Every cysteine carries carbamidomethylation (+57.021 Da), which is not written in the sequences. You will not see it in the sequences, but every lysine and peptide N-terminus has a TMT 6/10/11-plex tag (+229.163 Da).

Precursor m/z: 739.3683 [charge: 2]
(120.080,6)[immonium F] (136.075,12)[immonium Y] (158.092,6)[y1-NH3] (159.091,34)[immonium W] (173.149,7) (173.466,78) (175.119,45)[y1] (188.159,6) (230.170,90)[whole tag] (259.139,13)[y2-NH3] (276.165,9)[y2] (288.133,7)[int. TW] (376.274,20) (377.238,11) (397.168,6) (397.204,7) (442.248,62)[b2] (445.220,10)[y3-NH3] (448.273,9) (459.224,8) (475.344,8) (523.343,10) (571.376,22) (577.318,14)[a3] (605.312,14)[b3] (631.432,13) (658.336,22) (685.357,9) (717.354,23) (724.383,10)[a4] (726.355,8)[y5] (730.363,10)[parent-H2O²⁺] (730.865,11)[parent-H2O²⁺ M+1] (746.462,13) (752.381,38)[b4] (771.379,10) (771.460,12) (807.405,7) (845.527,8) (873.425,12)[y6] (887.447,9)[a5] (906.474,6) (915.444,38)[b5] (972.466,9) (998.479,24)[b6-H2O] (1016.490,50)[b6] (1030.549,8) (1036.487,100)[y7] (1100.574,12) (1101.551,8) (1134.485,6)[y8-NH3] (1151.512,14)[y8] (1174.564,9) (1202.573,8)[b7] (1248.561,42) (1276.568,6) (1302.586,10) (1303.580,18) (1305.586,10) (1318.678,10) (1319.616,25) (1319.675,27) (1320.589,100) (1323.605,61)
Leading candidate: PDYFYTWTR (firm)
Chemical formula: C69[13C]4H97N14[15N]O18
Calculated mass: 1476.7241 Da
Precursor error: -1.4 ppm
Bond coverage: 8 of 8
Observed mass: 1476.722 Da
Order taken from the database: none

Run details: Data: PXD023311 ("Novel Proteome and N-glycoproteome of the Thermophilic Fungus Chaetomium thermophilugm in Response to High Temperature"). Material from Thermochaetoides thermophila was analysed. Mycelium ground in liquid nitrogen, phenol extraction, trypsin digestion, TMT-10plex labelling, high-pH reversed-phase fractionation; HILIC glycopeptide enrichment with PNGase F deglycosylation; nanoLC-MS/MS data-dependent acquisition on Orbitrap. The sample: strain: CGMCC 3.17990; material: mycelium; medium: CCM medium; time: 3 days growth; temperature: 30, 50 and 55 °C mixed in one TMT set; fraction: 2. Enzymatic digestion was performed using trypsin. How were the spectra acquired? On Q Exactive Plus, using HCD.